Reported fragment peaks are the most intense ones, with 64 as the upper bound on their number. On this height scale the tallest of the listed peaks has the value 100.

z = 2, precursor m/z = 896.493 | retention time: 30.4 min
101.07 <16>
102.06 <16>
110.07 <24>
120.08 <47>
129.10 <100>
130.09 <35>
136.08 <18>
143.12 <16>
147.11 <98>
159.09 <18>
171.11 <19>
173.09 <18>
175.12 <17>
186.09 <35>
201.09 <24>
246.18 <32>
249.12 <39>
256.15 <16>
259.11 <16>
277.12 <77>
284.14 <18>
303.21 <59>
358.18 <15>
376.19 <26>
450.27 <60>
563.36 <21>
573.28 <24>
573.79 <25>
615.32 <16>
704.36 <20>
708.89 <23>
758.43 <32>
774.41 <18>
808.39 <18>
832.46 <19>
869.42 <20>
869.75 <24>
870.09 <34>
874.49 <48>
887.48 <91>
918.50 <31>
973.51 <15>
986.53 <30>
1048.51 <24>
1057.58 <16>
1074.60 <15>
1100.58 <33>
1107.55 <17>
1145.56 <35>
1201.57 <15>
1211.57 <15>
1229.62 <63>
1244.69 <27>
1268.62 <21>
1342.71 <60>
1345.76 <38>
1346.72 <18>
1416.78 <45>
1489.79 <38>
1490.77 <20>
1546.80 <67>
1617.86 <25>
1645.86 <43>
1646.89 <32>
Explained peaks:
147.11: y1 +K
246.18: y2 +V
303.21: y3 +G
450.27: y4 +F
563.36: y5 +I
918.50: y8 +PEE
1074.60: y9 +R
1244.69: y11 +AV
1345.76: y12 +T
1416.78: y13 +A
708.89: y13++
758.43: y14++ +V
277.12: b2 +EF
376.19: b3 +V
874.49: b8
1100.58: b10 +PE
1229.62: b11 +E
615.32: b11++
1342.71: b12 +I
1489.79: b13 +F
1546.80: b14 +G
1645.86: b15 +V
129.10: y1-H2O
130.09: y1-NH3
1057.58: y9-NH3
259.11: b2-H2O
358.18: b3-H2O
102.06: a1
249.12: a2
887.48: parent-H2O++
143.12: int. VA-CO
171.11: int. VA
173.09: int. AT
120.08: Imm-F
Hits:
  EFVATAVRPEEIFGVK - very strong
Modifications: none; Monoisotopic mass: 1790.9567 Da; Cleavages seen: 12 of 15; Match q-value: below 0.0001; Protein: Leucine dehydrogenase (DEACI_2530, A0A8S0WGR4); Stretches of unproven order: E1-F2, A6-V7, P9-E10

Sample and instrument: The sample under study is from Acididesulfobacillus acetoxydans. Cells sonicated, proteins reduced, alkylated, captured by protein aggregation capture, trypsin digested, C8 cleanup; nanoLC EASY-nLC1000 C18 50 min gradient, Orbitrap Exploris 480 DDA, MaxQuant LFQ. The digestion used trypsin. Data were collected with HCD fragmentation on Orbitrap Exploris 480.